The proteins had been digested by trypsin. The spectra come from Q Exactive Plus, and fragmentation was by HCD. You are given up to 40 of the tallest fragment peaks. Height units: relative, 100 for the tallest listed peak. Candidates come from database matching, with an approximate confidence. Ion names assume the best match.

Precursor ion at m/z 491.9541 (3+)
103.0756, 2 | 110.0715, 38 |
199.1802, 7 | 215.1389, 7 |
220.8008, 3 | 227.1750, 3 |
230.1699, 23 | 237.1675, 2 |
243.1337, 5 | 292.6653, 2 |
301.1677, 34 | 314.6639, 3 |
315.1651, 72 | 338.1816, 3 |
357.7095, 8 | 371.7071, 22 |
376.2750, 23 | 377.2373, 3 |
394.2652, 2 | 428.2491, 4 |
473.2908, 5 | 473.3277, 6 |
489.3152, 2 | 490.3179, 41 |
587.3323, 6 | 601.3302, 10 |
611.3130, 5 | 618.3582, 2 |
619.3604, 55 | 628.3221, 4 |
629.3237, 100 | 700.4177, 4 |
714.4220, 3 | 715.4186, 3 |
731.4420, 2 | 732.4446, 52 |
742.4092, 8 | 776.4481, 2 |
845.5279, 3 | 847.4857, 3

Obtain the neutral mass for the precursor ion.
Taking the proton mass 1.00728 off the m/z and then multiplying by 3 gives 1472.840 Da.

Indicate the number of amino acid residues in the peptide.
8 residues in total.

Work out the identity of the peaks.
376.2750  y1+
490.3179  y2+
619.3604  y3+
732.4446  y4+
845.5279  y5+
377.2373  b1+
629.3237  b3+
315.1651  b3++
742.4092  b4+
371.7071  b4++
428.2491  b5++
473.2908  y2-NH3+
715.4186  y4-NH3+
611.3130  b3-H2O+
601.3302  a3+
199.1802  int. IL-CO
215.1389  int. LE-CO
227.1750  int. IL
243.1337  int. LE
110.0715  Imm-H
230.1699  tag ion

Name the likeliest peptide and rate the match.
{"[TMT6plex]-FDHILENK[TMT6plex]": "99%"}

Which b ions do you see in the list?
b1, b3, b4 and b5.

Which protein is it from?
Ribonuclease J (rnj, A0ABX6NHR6), residues 55 to 62.